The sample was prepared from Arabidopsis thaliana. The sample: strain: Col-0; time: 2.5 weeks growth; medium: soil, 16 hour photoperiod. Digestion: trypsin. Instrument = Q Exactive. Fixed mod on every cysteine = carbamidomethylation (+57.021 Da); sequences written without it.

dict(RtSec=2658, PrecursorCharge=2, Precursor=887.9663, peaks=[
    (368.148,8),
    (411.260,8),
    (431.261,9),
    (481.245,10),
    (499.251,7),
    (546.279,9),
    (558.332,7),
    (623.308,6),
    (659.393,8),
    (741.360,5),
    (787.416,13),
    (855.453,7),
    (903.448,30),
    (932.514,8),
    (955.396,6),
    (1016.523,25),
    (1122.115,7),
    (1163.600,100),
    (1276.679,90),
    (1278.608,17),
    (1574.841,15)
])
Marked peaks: y5 at 431.26, y6 at 546.28, y9 at 903.45, y10 at 1016.52, y11 at 1163.60, y12 at 1276.68, y15²⁺ at 787.42, b5 at 499.25, b5-H2O at 481.25, b8-NH3 at 855.45, PSII internal at 411.26, PSIIF internal at 558.33
Rank 1: NSPSIIFIDELDAVGGK, probability 90%
Modified residues: none
Molecular formula: C79H127N19O27
Monoisotopic mass: 1773.9149 Da
Intensity explained: 80%
Cleavages seen: 7 of 16
Residues whose order the peaks leave open: N1-S2, P3-I5, D9-L11, A13-K17